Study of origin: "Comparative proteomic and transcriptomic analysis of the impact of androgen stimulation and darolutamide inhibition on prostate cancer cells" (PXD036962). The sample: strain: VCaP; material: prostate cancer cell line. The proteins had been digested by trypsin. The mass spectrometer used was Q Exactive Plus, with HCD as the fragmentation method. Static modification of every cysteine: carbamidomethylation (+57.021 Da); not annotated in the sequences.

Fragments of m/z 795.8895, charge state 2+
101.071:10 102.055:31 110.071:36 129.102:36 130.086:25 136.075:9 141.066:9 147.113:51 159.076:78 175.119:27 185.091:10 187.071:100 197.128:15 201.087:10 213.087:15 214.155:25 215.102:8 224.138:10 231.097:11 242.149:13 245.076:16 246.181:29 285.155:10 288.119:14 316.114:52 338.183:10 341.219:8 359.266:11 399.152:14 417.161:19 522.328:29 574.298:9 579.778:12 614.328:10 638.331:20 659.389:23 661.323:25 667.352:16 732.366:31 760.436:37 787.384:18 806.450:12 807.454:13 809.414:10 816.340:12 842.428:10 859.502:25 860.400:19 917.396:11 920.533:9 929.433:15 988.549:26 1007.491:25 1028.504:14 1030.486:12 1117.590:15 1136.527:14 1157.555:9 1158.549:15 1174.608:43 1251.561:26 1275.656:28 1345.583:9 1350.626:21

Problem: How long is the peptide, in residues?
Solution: Residue count: 14.

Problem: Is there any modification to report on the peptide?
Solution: No reportable modification.

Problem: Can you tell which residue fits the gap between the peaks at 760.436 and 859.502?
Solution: Peak-to-peak difference 99.066; matches valine (V), residue mass 99.068.

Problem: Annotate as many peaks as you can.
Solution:
y1 +K	147.113
y2 +V	246.181
y3 +L	359.266
y4 +Y	522.328
y5 +H	659.389
y6 +T	760.436
y7 +V	859.502
y8 +E	988.549
y9 +E	1117.590
y10 +G	1174.608
y11 +T	1275.656
y11²⁺	638.331
b2 +DA	187.071
b3 +E	316.114
b4 +T	417.161
b12	1345.583
y1-H2O	129.102
y1-NH3	130.086
b4-H2O	399.152
a2	159.076
a3	288.119
int. AE	201.087
int. ET-H2O	213.087
int. ET	231.097
int. VTH	338.183
Imm-E	102.055
Imm-H	110.071
Imm-Y	136.075

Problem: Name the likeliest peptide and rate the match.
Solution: DAETGEEVTHYLVK (0.99)
Likely interfering peptide: QLVDEFQASGGVGER/2 at m/z 796.39, with y1 175.119, b2 242.149, b3 341.219, y7 661.323, y8 732.366, y10 1007.491, y11 1136.527, y12 1251.561, y13 1350.626